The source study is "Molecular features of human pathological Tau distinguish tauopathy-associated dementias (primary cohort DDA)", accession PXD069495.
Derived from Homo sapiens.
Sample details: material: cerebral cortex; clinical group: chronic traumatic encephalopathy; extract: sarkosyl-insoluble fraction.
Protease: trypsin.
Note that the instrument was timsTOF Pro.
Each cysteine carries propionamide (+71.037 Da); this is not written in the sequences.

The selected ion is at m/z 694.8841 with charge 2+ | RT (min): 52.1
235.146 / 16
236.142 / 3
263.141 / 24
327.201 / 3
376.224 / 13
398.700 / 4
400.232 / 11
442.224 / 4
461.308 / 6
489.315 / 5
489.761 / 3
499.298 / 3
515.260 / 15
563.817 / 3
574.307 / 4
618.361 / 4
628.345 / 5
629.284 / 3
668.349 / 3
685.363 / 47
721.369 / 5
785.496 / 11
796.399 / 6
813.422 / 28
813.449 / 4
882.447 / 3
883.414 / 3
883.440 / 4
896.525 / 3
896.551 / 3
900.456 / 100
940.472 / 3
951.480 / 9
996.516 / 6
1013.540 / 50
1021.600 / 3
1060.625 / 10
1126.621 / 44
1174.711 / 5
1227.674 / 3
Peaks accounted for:
235.146	a2
263.141	b2
376.224	b3
398.700	y7-NH3^2
400.232	y3
442.224	y8-NH3^2
489.315	b4
515.260	y4
563.817	y10^2
628.345	y5
685.363	y6
796.399	y7-NH3
813.422	y7
882.447	y8-H2O
900.456	y8
996.516	y9-NH3
1013.540	y9
1126.621	y10
Peptide candidates:
1) YVIISQGLDQPR | 99%
PTMs: none; Calculated mass: 1387.7460 Da; Mass error: +5.5 ppm; Share of listed intensity explained: 80%; Bond coverage: 8 of 11; Source protein: Low-density lipoprotein receptor-related protein 1B (LRP1B, Q9NZR2)